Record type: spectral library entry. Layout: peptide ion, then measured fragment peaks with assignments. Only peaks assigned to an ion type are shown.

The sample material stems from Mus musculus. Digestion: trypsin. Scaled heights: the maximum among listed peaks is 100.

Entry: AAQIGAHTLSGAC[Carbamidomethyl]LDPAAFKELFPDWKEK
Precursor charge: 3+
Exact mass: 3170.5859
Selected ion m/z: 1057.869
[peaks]
| 101.07 | 27 | = imm. Q,
| 110.07 | 9 | = imm. H,
| 120.08 | 18 | = imm. F,
| 129.10 | 48 | = y1-H2O,
| 133.04 | 9 | = imm. C(cam),
| 143.08 | 13 | = b2,
| 159.09 | 11 | = imm. W,
| 169.10 | 13 | = int(PA),
| 240.13 | 26 | = int(PAA),
| 258.14 | 13 | = y2-H2O,
| 271.14 | 42 | = b3,
| 276.15 | 21 | = y2,
| 315.18 | 10 | = int(WK),
| 389.15 | 14 | = int(C[Carbamidomethyl]LD),
| 404.25 | 17 | = y3,
| 444.22 | 9 | = int(WKE),
| 527.26 | 12 | = int(PDWK),
| 590.33 | 61 | = y4,
| 649.35 | 23 | = b7,
| 733.87 | 19 | = b15^2,
| 750.39 | 19 | = b8,
| 802.41 | 75 | = y6,
| 844.43 | 10 | = b18-H2O^2,
| 853.45 | 100 | = y14^2,
| 863.47 | 13 | = b9,
| 949.48 | 30 | = y7,
| 1051.86 | 21 | = prec-H2O^3,
| 1055.52 | 14 | = b21^2,
| 1062.56 | 20 | = y8,
| 1078.57 | 30 | = b12,
| 1112.07 | 17 | = b22^2,
| 1185.59 | 10 | = b23^2,
| 1191.60 | 37 | = y9,
| 1211.61 | 10 | = y21^2,
| 1238.58 | 11 | = b13,
| 1262.12 | 13 | = y22^2,
| 1291.63 | 9 | = b25^2,
| 1319.70 | 18 | = y10,
| 1330.65 | 11 | = y23^2,
| 1331.16 | 24 | = y23^2 isotope,
| 1351.69 | 10 | = b14,
| 1394.70 | 18 | = y25^2,
| 1449.71 | 12 | = b15-NH3,
| 1466.71 | 98 | = b15,
| 1705.89 | 30 | = y14
END
ID confidence: 0.99

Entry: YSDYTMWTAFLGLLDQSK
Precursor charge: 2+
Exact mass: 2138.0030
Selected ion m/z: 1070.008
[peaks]
| 101.07 | 8 | = imm. Q,
| 104.05 | 8 | = imm. M,
| 120.08 | 20 | = imm. F,
| 129.10 | 15 | = y1-H2O,
| 136.08 | 69 | = imm. Y,
| 147.11 | 7 | = y1,
| 159.09 | 19 | = imm. W,
| 223.11 | 10 | = a2,
| 233.09 | 10 | = b2-H2O,
| 234.14 | 15 | = y2,
| 247.11 | 12 | = int(YT-H2O),
| 251.10 | 18 | = b2,
| 265.12 | 11 | = int(YT),
| 344.19 | 11 | = y3-H2O,
| 345.18 | 12 | = y3-NH3,
| 348.12 | 30 | = b3-H2O,
| 362.13 | 13 | = int(DYT-H2O),
| 362.20 | 21 | = y3,
| 366.13 | 57 | = b3,
| 380.14 | 11 | = int(DYT),
| 467.18 | 14 | = int(SDYT),
| 477.23 | 44 | = y4,
| 501.20 | 17 | = a4,
| 529.19 | 6 | = b4,
| 590.31 | 45 | = y5,
| 612.23 | 19 | = b5-H2O,
| 630.24 | 13 | = b5,
| 703.40 | 19 | = y6,
| 743.27 | 12 | = b6-H2O,
| 760.42 | 100 | = y7,
| 873.50 | 50 | = y8,
| 947.35 | 7 | = b7,
| 1020.57 | 57 | = y9,
| 1091.61 | 63 | = y10,
| 1192.66 | 89 | = y11,
| 1360.73 | 7 | = y12-H2O,
| 1378.74 | 68 | = y12,
| 1509.78 | 30 | = y13,
| 1610.82 | 18 | = y14
END
ID confidence: 0.99

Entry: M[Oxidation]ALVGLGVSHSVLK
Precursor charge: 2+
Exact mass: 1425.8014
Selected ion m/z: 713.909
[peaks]
| 110.07 | 5 | = imm. H,
| 129.10 | 16 | = y1-H2O,
| 130.09 | 5 | = y1-NH3,
| 147.11 | 10 | = y1,
| 155.08 | 6 | = b2-CH4SO,
| 185.16 | 5 | = int(LV-CO),
| 191.08 | 28 | = a2,
| 213.16 | 4 | = int(LV),
| 219.08 | 70 | = b2,
| 225.10 | 3 | = int(SH),
| 260.20 | 8 | = y2,
| 268.17 | 19 | = b3-CH4SO,
| 304.17 | 21 | = a3,
| 314.15 | 4 | = b3-H2O,
| 332.16 | 100 | = b3,
| 367.23 | 4 | = b4-CH4SO,
| 403.24 | 7 | = a4,
| 424.26 | 3 | = b5-CH4SO,
| 431.23 | 9 | = b4,
| 446.30 | 7 | = y4,
| 488.25 | 6 | = b5,
| 498.80 | 3 | = y10^2,
| 583.36 | 8 | = y5,
| 670.39 | 15 | = y6,
| 769.46 | 5 | = y7,
| 826.48 | 32 | = y8,
| 939.56 | 11 | = y9,
| 978.58 | 5 | = y10-H2O,
| 996.58 | 66 | = y10,
| 1095.65 | 36 | = y11,
| 1208.74 | 9 | = y12
END
ID confidence: 0.99

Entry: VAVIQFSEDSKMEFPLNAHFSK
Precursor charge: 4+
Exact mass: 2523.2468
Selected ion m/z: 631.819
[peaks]
| 101.07 | 12 | = imm. Q,
| 102.06 | 12 | = imm. E,
| 104.05 | 11 | = imm. M,
| 110.07 | 21 | = imm. H,
| 120.08 | 100 | = imm. F,
| 129.10 | 49 | = y1-H2O,
| 130.09 | 15 | = y1-NH3,
| 143.12 | 50 | = a2,
| 147.11 | 23 | = y1,
| 171.11 | 68 | = b2,
| 183.15 | 14 | = int(PL-CO),
| 185.16 | 27 | = int(VI-CO),
| 207.11 | 8 | = int(FS-CO),
| 211.14 | 8 | = int(PL),
| 213.16 | 10 | = int(VI),
| 234.14 | 8 | = y2,
| 235.11 | 8 | = int(FS),
| 242.15 | 21 | = int(IQ),
| 270.18 | 24 | = b3,
| 341.22 | 10 | = int(VIQ),
| 381.21 | 12 | = y3,
| 457.25 | 15 | = y8^2,
| 518.27 | 12 | = y4,
| 589.31 | 9 | = y5,
| 703.35 | 28 | = y6,
| 913.49 | 45 | = y8,
| 933.94 | 13 | = y16^2,
| 1007.47 | 22 | = y17^2,
| 1060.56 | 17 | = y9,
| 1062.99 | 11 | = y18-NH3^2,
| 1189.61 | 8 | = y10,
| 1320.64 | 8 | = y11
END
ID confidence: 0.99

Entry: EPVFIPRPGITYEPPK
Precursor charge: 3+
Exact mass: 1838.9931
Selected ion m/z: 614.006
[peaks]
| 102.06 | 8 | = a1,
| 120.08 | 59 | = imm. F,
| 129.10 | 18 | = y1-H2O,
| 130.09 | 6 | = y1-NH3,
| 136.08 | 27 | = imm. Y,
| 147.11 | 11 | = y1,
| 169.13 | 5 | = int(PV-CO),
| 197.13 | 5 | = int(PV),
| 199.11 | 6 | = a2,
| 209.09 | 21 | = b2-H2O,
| 215.14 | 4 | = int(IT),
| 219.15 | 19 | = int(VF-CO),
| 226.15 | 7 | = y2-H2O,
| 227.10 | 4 | = b2,
| 244.17 | 31 | = y2,
| 247.14 | 9 | = int(VF),
| 254.16 | 11 | = int(PR),
| 308.16 | 8 | = b3-H2O,
| 323.21 | 8 | = y3-H2O,
| 341.22 | 100 | = y3,
| 452.25 | 4 | = y4-H2O,
| 455.23 | 13 | = b4-H2O,
| 618.84 | 4 | = y11-H2O^2,
| 622.37 | 4 | = int(PRPGIT),
| 627.84 | 80 | = y11^2,
| 684.39 | 26 | = y12^2,
| 684.89 | 27 | = y12^2 isotope,
| 757.92 | 30 | = y13^2,
| 807.46 | 9 | = y14^2,
| 807.95 | 10 | = y14^2 isotope,
| 1001.53 | 8 | = y9
END
ID confidence: 0.99